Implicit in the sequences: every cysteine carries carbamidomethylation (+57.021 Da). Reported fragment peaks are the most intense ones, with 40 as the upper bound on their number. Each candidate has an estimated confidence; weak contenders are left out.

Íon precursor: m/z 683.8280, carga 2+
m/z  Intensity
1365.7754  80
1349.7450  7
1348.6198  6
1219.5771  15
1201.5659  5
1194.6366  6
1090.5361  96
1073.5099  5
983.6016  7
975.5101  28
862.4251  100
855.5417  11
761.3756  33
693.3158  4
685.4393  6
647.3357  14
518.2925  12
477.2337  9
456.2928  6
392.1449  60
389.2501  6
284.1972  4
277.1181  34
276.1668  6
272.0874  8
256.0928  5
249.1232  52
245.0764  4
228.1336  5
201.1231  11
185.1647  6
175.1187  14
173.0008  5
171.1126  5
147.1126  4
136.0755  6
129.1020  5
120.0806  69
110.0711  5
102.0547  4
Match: FEDITNEELTR, probability 99%
Mods: none
Molecular formula: C58H91N15O23
Precursor mass error: +0.2 ppm
Share of listed intensity explained: 73%
Backbone bonds with an ion: 10 of 10
Residues the ladder does not order: none
Ion assignments:
ion	m/z
imm. E	102.0547
imm. F	120.0806
y1	175.1187
internal ED	245.0764
a2	249.1232
y2	276.1668
b2	277.1181
y3	389.2501
b3	392.1449
y4	518.2925
y5	647.3357
y6	761.3756
y7	862.4251
y8	975.5101
y9-NH3	1073.5099
y9	1090.5361
y10-H2O	1201.5659
y10	1219.5771

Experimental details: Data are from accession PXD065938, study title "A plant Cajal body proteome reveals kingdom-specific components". In terms of species, the sample is from Nicotiana benthamiana. Proteins were cut into peptides with trypsin. The software merged each recognised isotope cluster into one peak at charge 1.